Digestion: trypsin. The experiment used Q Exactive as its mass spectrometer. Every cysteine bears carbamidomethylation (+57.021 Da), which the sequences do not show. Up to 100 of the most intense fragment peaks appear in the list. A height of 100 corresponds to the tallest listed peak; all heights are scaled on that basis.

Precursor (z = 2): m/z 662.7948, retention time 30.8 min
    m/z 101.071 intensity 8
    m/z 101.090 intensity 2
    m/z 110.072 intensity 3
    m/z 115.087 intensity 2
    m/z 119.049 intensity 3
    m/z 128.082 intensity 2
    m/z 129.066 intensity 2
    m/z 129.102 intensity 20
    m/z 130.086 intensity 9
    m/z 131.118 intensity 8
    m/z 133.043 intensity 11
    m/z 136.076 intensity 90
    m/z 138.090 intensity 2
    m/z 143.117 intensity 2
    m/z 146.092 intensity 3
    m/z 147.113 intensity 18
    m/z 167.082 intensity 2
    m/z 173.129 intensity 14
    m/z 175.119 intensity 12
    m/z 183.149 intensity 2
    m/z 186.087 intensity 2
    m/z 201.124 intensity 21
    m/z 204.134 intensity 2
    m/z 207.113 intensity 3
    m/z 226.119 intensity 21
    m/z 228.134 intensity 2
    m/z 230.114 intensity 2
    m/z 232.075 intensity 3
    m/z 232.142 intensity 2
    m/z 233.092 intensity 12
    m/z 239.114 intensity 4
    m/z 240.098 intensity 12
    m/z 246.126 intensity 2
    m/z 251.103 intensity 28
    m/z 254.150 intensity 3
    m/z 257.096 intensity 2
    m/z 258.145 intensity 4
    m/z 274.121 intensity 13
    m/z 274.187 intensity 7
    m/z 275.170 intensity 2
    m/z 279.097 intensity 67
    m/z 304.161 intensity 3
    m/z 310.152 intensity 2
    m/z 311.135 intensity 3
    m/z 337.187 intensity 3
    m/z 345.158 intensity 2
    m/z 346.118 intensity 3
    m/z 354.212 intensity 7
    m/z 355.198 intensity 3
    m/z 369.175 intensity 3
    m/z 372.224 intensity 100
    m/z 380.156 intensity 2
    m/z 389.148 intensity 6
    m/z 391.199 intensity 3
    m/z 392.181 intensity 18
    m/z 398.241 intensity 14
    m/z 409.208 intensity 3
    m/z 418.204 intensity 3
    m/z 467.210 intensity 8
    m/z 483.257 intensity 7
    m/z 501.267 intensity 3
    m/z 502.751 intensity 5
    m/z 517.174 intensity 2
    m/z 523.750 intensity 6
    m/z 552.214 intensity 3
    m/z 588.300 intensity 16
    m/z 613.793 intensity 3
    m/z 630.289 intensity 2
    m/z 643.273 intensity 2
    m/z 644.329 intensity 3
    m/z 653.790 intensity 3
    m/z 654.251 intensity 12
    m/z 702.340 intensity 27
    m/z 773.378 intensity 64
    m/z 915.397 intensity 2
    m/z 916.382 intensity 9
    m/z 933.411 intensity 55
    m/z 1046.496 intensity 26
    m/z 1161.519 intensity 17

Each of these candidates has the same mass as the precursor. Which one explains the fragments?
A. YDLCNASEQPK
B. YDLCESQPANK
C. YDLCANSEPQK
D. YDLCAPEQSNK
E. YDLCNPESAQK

C fits best.

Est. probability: 99%
Identified fragments:
mz,ion
372.224,y(3)
136.076,Y immonium
279.097,b(2)
773.378,y(7)
933.411,y(8)
251.103,a(2)
702.340,y(6)
1046.496,y(9)
226.119,int. PQ
129.102,y(1)-H2O
147.113,y(1)
392.181,b(3)
1161.519,y(10)
588.300,y(5)
274.121,int. LC
133.043,C(cam) immonium
130.086,y(1)-NH3
916.382,y(8)-NH3
467.210,y(8)²⁺
101.071,Q immonium
354.212,y(3)-H2O
483.257,y(4)-H2O
389.148,int. DLC
523.750,y(9)²⁺
258.145,y(2)-NH3
501.267,y(4)
355.198,y(3)-NH3
346.118,int. CAN
232.075,int. CA
653.790,parent-H2O²⁺
552.214,b(4)
275.170,y(2)
186.087,int. AN
345.158,int. LCA
246.126,int. LC-CO
915.397,y(8)-H2O